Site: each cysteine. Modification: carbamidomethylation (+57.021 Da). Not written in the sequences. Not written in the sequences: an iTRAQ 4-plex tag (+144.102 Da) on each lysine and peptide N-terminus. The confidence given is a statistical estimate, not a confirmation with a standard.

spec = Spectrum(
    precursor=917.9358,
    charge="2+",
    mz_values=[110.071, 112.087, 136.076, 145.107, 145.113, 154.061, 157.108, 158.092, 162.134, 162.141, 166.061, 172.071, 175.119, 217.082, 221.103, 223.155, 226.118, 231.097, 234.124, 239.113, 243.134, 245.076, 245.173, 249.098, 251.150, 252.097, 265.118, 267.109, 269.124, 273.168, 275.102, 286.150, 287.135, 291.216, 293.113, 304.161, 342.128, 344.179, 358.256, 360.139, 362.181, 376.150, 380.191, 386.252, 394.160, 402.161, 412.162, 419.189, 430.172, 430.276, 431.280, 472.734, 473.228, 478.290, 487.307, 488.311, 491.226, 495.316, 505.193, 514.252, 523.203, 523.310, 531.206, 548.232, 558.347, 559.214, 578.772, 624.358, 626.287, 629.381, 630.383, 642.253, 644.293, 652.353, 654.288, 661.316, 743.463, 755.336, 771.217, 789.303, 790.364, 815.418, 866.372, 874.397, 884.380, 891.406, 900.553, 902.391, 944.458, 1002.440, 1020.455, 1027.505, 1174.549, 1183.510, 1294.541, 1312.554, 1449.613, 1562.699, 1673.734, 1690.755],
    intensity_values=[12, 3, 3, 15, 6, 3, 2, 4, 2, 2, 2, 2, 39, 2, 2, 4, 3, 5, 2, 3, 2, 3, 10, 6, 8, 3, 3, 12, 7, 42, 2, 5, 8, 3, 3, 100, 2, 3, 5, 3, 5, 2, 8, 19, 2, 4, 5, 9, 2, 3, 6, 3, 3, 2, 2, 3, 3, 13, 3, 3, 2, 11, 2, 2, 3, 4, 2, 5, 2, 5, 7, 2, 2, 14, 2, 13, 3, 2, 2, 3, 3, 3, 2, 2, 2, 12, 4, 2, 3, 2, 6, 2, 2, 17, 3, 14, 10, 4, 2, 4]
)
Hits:
* QLHEYETELEDER, confident
Modified residues: only the fixed ones | Molecular formula: C75[13C]3H119N20[15N]O30 | Calculated mass: 1833.8503 Da | Precursor mass error: +3.7 ppm | Explained intensity: 80% | Source protein: Myosin-11 (Myh11, O08638) | Protein positions: 1597-1609 | Species: Mus musculus | Neutral mass: 1833.857 Da | Stretches of unproven order: none
Assigned peaks: 110.071 = H immonium; 112.087 = R-NH3 immonium; 136.076 = Y immonium; 157.108 = y1-H2O; 158.092 = y1-NH3; 175.119 = y1; 217.082 = int ED-CO; 223.155 = int LH-CO; 231.097 = int ET; 239.113 = int HE-CO; 243.134 = int EL; 245.076 = int ED; 245.173 = a1; 249.098 = int HE-H2O; 251.150 = int LH; 265.118 = int EY-CO; 267.109 = int HE; 273.168 = b1; 275.102 = int EY-H2O; 286.150 = y2-H2O; 287.135 = y2-NH3; 293.113 = int EY; 304.161 = y2; 342.128 = int ETE-H2O; 344.179 = int TEL; 358.256 = a2; 360.139 = int ETE; 362.181 = int LHE-H2O; 376.150 = int YET-H2O; 380.191 = int LHE; 386.252 = b2; 394.160 = int YET; 402.161 = y3-NH3; 412.162 = int HEY-H2O; 419.189 = y3; 430.172 = int HEY; 472.734 = b6(2+); 473.228 = int ETEL; 495.316 = a3; 514.252 = b7-H2O(2+); 523.203 = int EYET; 523.310 = b3; 531.206 = y4-NH3; 548.232 = y4; 559.214 = int HEYE; 578.772 = b8-H2O(2+); 624.358 = a4; 644.293 = y5-NH3; 652.353 = b4; 661.316 = y5; 790.364 = y6; 815.418 = b5; 891.406 = y7; 944.458 = b6; 1002.440 = y8-H2O; 1020.455 = y8; 1027.505 = b7-H2O; 1174.549 = b8; 1183.510 = y9; 1294.541 = y10-H2O; 1312.554 = y10; 1449.613 = y11; 1562.699 = y12

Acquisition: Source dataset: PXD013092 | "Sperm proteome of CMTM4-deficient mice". The sample under study is from Mus musculus. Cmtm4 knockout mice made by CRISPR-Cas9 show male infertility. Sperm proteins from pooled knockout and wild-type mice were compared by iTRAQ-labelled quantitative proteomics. Conditions of this sample: material: sperm; itraq mix: Cmtm4 knockout and wild type. Peptides were produced with trypsin as the protease. Measurements were performed with Q Exactive as the instrument.